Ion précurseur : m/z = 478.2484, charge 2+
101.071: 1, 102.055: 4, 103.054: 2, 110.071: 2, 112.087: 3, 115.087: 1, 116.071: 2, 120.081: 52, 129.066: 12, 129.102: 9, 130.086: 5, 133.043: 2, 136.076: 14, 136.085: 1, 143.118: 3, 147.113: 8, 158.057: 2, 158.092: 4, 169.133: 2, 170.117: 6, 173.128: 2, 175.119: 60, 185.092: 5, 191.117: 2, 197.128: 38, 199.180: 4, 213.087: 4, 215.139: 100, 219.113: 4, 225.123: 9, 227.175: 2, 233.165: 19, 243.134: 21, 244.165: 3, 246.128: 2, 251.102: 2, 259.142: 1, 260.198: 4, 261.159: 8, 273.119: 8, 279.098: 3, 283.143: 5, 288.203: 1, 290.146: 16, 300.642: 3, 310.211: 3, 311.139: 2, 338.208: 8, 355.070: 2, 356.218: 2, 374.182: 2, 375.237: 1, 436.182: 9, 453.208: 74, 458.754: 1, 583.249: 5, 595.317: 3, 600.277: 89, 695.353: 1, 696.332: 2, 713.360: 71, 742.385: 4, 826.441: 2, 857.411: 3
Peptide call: EILFYDR, confident, 99%
Elemental formula: C45H66N10O13
Calculated mass: 954.4811 Da
Precursor mass error: +1.2 ppm
Intensity explained: 81%
Cleavages seen: 6 of 6
Source protein: RNA cytosine C(5)-methyltransferase NSUN2 (Nsun2, Q1HFZ0)
Protein positions: 258-264
Species: Mus musculus
Measured neutral mass: 954.482 Da
Order not shown by the fragments: none
Ion assignments:
102.055  a1
112.087  imm. R-NH3
120.081  imm. F
136.076  imm. Y
158.092  y1-NH3
175.119  y1
199.180  int. IL-CO
215.139  a2
225.123  b2-H2O
227.175  int. IL
233.165  int. LF-CO
243.134  b2
251.102  int. YD-CO
261.159  int. LF
273.119  y2-NH3
279.098  int. YD
283.143  int. FY-CO
290.146  y2
300.642  y4^2
311.139  int. FY
338.208  b3-H2O
356.218  b3
436.182  y3-NH3
453.208  y3
583.249  y4-NH3
600.277  y4
695.353  y5-H2O
696.332  y5-NH3
713.360  y5
826.441  y6

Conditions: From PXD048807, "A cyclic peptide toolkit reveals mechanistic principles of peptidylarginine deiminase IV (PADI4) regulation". The origin of the sample is Mus musculus. Sample details: strain: E14 mouse embryonic stem cells; material: cell lysate; genotype: stable expression of human PADI4; extract: cyclic peptide pull-down. Peptides were produced with trypsin as the protease. Tandem mass spectra were obtained on Q Exactive by means of HCD fragmentation.